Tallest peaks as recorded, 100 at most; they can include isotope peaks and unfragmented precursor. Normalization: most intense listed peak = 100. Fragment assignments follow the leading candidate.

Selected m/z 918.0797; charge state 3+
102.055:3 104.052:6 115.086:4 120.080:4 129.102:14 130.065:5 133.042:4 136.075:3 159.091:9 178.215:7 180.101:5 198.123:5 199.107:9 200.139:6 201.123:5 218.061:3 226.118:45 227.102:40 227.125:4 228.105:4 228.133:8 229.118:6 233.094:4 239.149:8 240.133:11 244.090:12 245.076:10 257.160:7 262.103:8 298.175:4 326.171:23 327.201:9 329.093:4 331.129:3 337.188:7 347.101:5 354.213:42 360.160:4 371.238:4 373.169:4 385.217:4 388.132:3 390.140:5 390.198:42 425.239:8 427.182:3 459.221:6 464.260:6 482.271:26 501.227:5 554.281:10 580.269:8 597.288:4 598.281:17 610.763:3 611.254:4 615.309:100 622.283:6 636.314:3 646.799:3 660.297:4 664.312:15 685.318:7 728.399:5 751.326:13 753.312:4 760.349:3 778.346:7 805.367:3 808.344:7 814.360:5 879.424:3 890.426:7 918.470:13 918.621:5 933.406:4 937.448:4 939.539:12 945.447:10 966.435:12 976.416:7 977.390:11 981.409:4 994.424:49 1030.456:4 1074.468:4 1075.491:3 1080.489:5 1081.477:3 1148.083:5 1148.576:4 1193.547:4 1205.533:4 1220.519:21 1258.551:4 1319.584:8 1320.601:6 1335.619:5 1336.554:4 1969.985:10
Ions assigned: y_2 = 262.103, y_3 = 390.198, y_5 = 615.309, y_6 = 728.399, y_8 = 945.447, y_10 = 1205.533, b_3 = 331.129, b_4 = 459.221, b_5 = 622.283, b_6 = 751.326, b_7 = 808.344, b_8 = 994.424, b_10 = 1220.519, b_10²⁺ = 610.763, b_11 = 1319.584, b_11²⁺ = 660.297, y_2-H2O = 244.090, y_2-NH3 = 245.076, y_3-NH3 = 373.169, y_4-NH3 = 501.227, y_5-NH3 = 598.281, b_8-H2O = 976.416, b_8-NH3 = 977.390, a_8 = 966.435, internal PQ-CO = 198.123, internal PE-CO = 199.107, internal EV-CO = 201.123, internal GC[Carbamidomethyl] = 218.061, internal PQ = 226.118, internal PE = 227.102, internal EV = 229.118, internal QK = 257.160, internal PEV = 326.171, internal EGC[Carbamidomethyl]-H2O = 329.093, internal EGC[Carbamidomethyl] = 347.101, internal PQK = 354.213, internal VEM = 360.160, internal QKQ = 385.217, internal PEVV = 425.239, internal PQKQ = 482.271, internal PEVVE = 554.281, internal PEVVEM = 685.318, immonium E = 102.055, immonium M = 104.052, immonium C(cam) = 133.042, immonium Y = 136.075, immonium W = 159.091, internal PE 13C = 228.105
Suggested sequence: DTNKYEGWPEVVEMEGC[Carbamidomethyl]IPQKQD - 99%
Modifications: carbamidomethylation on C17 | Chemical formula: C118H178N30O42S2 | Calculated mass: 2751.2156 Da | Error: +0.6 ppm | Intensity explained: 69% | Bonds covered: 14 of 22 | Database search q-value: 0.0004 | Order taken from the database: D1-N3, P9-E10, V12-E13, M14-E15, G16-C17, P19-Q20, Q22-D23

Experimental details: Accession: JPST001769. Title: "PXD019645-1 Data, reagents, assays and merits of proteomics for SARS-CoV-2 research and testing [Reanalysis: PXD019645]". The protein sample was treated with trypsin for digestion. Data were collected on Orbitrap Fusion Lumos.